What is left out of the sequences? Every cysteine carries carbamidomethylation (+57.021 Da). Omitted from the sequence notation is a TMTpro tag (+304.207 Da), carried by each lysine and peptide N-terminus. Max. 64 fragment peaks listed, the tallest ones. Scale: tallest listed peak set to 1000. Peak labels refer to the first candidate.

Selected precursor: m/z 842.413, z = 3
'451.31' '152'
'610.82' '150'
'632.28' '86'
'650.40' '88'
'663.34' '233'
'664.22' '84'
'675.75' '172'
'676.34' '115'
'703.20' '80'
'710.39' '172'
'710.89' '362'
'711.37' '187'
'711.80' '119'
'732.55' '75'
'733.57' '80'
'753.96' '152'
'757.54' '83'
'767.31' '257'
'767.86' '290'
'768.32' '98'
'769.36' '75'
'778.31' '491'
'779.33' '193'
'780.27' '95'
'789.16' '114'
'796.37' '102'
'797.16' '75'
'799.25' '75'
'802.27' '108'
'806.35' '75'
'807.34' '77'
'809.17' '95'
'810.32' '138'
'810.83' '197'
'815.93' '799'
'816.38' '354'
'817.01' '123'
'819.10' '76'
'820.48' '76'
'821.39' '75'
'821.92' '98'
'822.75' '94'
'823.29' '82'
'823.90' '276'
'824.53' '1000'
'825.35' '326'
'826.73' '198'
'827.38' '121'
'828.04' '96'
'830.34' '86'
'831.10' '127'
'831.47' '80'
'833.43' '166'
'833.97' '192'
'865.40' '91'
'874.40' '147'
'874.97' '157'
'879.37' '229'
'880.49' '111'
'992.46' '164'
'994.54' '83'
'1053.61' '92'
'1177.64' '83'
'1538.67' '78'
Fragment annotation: y3 (451.31); y5 (663.34); y5 isotope (664.22); b10^2+ (710.89); b11^2+ (767.31); y6 (778.31); y6 isotope (779.33); b12^2+ (823.90); b13^2+ (874.97); y7 (879.37); y7 isotope (880.49); y8 (992.46)
Peptide: EVNTTEELEALITDPDEM[+15.9949]R (very likely)
Modified residues: oxidation on M18 | Chemical formula: C99[13C]7H174N24[15N]2O42S | Calculated mass: 2524.2175 Da | Backbone bonds with an ion: 6 of 18 | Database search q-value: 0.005

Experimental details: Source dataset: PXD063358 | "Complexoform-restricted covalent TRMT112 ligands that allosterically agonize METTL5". The sample was taken from Homo sapiens. Recorded for this sample: strain: Ramos; material: cells; extract: streptavidin enrichment of probe-labelled proteins (protein-directed ABPP); method: TMT multiplex, MS3, Orbitrap; multiplexed conditions: DMSO or competitors FWG-1A, FWG-1B, FWG-2A, FWG-2B (50 µM, 3 h) followed by alkyne probes FWG-3A, FWG-3B, FWG-4A, FWG-4B (10 µM, 1 h); fraction: 03. The peptides come from proteins digested with trypsin. Ion dissociation was performed by CID. Fragments were measured at unit resolution, so match them within 0.5 m/z.